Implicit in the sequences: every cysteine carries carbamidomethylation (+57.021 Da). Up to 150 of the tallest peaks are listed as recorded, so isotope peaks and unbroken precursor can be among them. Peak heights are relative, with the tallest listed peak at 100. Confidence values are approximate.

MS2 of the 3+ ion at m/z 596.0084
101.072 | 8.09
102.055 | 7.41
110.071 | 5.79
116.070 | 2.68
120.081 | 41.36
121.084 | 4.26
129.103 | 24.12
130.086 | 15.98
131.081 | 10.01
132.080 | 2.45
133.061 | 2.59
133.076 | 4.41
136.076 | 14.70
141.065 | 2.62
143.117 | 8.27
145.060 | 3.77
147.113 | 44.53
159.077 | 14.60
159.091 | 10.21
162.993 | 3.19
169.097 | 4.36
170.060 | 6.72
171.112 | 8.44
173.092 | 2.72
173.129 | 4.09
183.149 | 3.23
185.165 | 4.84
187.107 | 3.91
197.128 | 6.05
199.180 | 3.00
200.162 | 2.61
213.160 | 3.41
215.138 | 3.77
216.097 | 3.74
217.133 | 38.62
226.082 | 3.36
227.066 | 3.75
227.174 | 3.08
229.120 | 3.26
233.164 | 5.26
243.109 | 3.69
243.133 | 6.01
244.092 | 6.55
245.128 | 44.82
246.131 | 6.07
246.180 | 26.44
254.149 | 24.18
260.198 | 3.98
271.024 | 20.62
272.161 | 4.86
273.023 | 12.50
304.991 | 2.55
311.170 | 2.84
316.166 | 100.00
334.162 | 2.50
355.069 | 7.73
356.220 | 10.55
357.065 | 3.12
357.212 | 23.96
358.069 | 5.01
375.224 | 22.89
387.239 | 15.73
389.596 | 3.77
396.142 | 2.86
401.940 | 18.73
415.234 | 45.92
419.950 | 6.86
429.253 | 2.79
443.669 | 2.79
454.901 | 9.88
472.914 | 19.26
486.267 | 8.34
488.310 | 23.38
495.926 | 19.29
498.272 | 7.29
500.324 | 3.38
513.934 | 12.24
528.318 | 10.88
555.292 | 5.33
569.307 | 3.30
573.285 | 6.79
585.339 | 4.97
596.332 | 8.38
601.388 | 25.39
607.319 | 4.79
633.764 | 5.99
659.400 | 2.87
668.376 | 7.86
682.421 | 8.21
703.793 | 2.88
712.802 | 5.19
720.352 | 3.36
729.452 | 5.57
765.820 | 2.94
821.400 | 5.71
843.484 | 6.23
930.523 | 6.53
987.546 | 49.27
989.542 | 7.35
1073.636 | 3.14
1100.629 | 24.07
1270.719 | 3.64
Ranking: {"ASIPFAVIGSNQLIEVK": 0.99}
Modifications: none
Theoretical neutral mass: 1785.0036 Da
Precursor mass error: -0.1 ppm
Cleavages seen: 13 of 16
Protein: Uncharacterized protein isoform X1 (zgc:63587, A0A8M2BJN0)
Protein positions: 232-248
Protein's organism: Danio rerio
Stretches of unproven order: A1-S2, P4-F5, A6-V7
Assigned peaks: imm. Q = 101.072, imm. E = 102.055, imm. F = 120.081, imm. F isotope = 121.084, y1-18 = 129.103, y1-17 = 130.086, a2 = 131.081, b2-18 = 141.065, y1 = 147.113, b2 = 159.077, y2 = 246.180, b3-18 = 254.149, b3 = 272.161, internal PFA = 316.166, y6-18^2 = 356.220, y3-18 = 357.212, y3 = 375.224, internal PFAV = 415.234, y4 = 488.310, b5-18 = 498.272, internal PFAVI = 528.318, b6-18 = 569.307, internal PFAVIG = 585.339, y5 = 601.388, b7-18 = 668.376, y6 = 729.452, y7 = 843.484, y8 = 930.523, y9 = 987.546, y10 = 1100.629, y12 = 1270.719

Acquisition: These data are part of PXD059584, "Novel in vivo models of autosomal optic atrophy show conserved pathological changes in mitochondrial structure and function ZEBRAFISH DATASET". The biological source of the sample is Danio rerio. Digested with trypsin. Spectra were acquired on Q Exactive. Where isotope peaks gave a fragment's charge, it was converted to its singly charged m/z.